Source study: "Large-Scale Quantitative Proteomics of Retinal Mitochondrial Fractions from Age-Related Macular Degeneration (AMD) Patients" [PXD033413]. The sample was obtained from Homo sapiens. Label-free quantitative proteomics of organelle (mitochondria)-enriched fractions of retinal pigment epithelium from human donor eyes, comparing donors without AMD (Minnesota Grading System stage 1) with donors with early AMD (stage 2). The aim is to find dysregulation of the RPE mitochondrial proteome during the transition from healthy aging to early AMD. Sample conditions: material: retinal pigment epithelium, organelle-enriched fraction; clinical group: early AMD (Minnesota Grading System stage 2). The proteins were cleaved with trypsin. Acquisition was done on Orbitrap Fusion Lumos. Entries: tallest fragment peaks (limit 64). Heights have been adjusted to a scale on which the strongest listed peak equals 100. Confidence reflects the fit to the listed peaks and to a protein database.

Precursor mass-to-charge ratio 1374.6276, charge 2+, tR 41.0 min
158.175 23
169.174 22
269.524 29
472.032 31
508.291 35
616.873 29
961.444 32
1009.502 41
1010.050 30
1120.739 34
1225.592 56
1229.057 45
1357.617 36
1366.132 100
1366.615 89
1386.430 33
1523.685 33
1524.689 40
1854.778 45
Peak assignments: 508.29 = y4; 1009.50 = y8; 1225.59 = y10 +TD; 1523.69 = b13; 1854.78 = b16 +TDD; 961.44 = y16-H2O++; 1366.13 = prec-NH3++; 1524.69 = b13 iso1
Sequence: YESQLSTNEEKVDTDDRTEGYLR - 60%
Precursor neutral mass: 2747.241 Da